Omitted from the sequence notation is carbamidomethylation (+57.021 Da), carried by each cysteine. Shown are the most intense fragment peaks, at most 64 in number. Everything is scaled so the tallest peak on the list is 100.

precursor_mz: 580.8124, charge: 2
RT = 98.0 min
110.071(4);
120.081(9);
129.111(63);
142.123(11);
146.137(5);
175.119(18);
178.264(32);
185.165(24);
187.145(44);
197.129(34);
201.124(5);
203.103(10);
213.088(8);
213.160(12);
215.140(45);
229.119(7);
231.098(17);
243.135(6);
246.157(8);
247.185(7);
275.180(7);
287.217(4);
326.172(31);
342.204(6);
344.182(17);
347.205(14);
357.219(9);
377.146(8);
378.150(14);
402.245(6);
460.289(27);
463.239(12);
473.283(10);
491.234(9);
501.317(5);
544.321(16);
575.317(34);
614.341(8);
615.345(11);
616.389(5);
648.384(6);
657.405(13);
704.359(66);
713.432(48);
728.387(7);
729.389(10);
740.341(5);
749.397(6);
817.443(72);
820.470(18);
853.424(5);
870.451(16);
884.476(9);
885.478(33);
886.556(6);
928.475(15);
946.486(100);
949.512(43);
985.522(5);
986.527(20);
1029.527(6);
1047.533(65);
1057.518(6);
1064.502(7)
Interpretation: ITELEDLTAR
Est. probability: 99%
Modified residues: none
Molecular formula: C49H85N13O19
Calculated mass: 1159.6085 Da
Protein match: Transcription elongation factor GreA (greA, Q2K600)
Position in protein: 63-72
Precursor neutral mass: 1159.610 Da
Peak assignments:
175.119 y1
187.145 a2
197.129 b2-H2O
201.124 internal DL-CO
203.103 internal TE-CO
213.088 internal TE-H2O
215.140 b2
229.119 internal DL
231.098 internal TE
243.135 internal EL
246.157 y2
326.172 b3-H2O
344.182 b3
347.205 y3
460.289 y4
575.317 y5
704.359 y6
817.443 y7
928.475 y8-H2O
946.486 y8
1029.527 y9-H2O
1047.533 y9

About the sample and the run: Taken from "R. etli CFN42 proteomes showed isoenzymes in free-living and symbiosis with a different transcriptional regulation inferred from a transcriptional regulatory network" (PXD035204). Sample origin: Rhizobium etli CFN 42. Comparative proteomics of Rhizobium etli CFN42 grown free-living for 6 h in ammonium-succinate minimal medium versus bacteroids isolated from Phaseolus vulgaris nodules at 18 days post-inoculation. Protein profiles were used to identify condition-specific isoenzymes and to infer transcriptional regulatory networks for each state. The enzyme used for digestion was trypsin. The spectra come from LTQ, and fragmentation was by HCD.